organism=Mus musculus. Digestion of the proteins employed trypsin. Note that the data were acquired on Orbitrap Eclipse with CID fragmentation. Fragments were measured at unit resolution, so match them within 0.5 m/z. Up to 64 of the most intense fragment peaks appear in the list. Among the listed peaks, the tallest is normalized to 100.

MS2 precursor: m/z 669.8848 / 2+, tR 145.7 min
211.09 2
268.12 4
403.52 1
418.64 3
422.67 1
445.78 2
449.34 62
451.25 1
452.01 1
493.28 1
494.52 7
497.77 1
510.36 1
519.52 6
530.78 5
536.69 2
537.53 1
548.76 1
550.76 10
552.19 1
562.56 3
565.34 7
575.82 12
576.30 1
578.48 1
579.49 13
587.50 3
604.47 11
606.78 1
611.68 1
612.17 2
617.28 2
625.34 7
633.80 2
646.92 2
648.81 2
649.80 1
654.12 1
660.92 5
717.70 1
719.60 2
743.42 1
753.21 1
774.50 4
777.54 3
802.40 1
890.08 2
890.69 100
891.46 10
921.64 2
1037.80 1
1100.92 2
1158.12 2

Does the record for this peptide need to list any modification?
Yes. Reportable: a TMTpro tag on the N-terminus.

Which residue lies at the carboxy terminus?
It is tyrosine (Y).

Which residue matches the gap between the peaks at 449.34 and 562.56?
Subtraction gives 113.22, which matches the residue mass of leucine or isoleucine (L/I) (113.08).

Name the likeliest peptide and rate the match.
(+304.21)-LFPDIPIGY
How sure: very strong

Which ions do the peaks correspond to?
y4 = 449.34 | y5 = 562.56 | y7 = 774.50 | b1 = 418.64 | b2 = 565.34 | b4 = 777.54 | b5 = 890.69 | b7 = 1100.92 | precursor-H2O++ = 660.92

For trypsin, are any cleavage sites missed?
Count: 0.

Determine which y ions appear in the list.
y4, y5 and y7.